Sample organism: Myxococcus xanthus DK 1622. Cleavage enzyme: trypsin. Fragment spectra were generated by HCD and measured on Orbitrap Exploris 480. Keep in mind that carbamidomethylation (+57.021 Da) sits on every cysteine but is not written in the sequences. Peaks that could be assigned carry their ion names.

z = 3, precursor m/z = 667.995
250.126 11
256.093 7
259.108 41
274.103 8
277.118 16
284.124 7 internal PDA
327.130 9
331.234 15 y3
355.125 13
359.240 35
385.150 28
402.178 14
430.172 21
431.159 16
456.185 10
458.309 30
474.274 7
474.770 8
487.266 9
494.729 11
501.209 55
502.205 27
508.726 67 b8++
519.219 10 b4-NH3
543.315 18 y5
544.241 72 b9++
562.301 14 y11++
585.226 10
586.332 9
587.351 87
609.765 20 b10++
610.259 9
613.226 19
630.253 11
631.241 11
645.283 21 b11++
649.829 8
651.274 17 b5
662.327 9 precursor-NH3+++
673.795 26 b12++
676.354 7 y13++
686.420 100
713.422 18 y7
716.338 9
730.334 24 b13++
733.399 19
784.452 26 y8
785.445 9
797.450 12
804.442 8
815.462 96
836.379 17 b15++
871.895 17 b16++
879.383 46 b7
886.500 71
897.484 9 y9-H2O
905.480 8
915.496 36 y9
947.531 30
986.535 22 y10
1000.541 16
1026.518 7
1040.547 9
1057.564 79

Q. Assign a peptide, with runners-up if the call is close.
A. YRSEDVEHAMAGLPDALK
Probability: 99%

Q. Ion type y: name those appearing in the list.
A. y3, y5, y7, y8, y9, y10, y11 and y13.

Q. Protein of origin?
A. Serine/threonine protein kinase (MXAN_4479, Q1D3X5), residues 288 to 305.